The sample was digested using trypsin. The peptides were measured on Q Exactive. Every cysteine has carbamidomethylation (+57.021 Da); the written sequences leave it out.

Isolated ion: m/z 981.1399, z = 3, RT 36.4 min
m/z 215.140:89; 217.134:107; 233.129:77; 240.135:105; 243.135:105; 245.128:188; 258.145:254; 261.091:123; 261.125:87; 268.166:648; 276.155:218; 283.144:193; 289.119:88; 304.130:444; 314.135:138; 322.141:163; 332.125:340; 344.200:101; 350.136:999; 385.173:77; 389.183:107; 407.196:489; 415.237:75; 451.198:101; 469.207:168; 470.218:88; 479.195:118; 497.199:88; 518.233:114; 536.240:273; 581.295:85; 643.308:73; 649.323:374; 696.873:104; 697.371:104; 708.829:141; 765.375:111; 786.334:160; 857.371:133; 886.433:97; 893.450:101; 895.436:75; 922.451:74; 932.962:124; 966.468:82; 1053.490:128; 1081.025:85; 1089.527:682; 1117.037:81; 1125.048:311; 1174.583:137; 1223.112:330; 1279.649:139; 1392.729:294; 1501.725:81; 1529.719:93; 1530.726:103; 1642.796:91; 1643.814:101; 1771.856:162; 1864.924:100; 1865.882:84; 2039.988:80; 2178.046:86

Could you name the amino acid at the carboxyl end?
Lysine (K)

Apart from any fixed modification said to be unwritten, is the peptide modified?
No, nothing to report.

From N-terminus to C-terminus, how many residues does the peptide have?
Peptide length = 25 residues.

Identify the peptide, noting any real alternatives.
{"EGYFPVAPTDTQQDIRTEMILEMEK": "99%"}

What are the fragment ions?
276.155 -> y2; 407.196 -> y3; 536.240 -> y4; 649.323 -> y5; 893.450 -> y7; 1279.649 -> y10; 1392.729 -> y11; 696.873 -> y11^2; 1864.924 -> y15; 932.962 -> y15^2; 2178.046 -> y18; 1089.527 -> y18^2; 1125.048 -> y19^2; 1174.583 -> y20^2; 1223.112 -> y21^2; 350.136 -> b3; 497.199 -> b4; 258.145 -> y2-18; 389.183 -> y3-18; 518.233 -> y4-18; 1081.025 -> y18-17^2; 332.125 -> b3-18; 479.195 -> b4-18; 322.141 -> a3; 469.207 -> a4; 215.140 -> int LE-28; 217.134 -> int FP-28; 243.135 -> int LE; 245.128 -> int FP; 261.091 -> int EM; 268.166 -> int PVA; 314.135 -> int PTD; 344.200 -> int FPV; 385.173 -> int APTD; 415.237 -> int FPVA; 581.295 -> int PVAPTD; 697.371 -> y11^2 13C

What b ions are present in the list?
b3 and b4.

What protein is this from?
Glutamine synthetase (glnA, A0A0K2G9R8), residues 176 to 200.

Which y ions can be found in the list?
y2, y3, y4, y5, y7, y10, y11, y15, y18, y19, y20 and y21.

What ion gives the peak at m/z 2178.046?
The annotation at m/z 2178.046 is y18, which stands for the last 18 residues (PTDTQQDIRTEMILEMEK), charge 1+.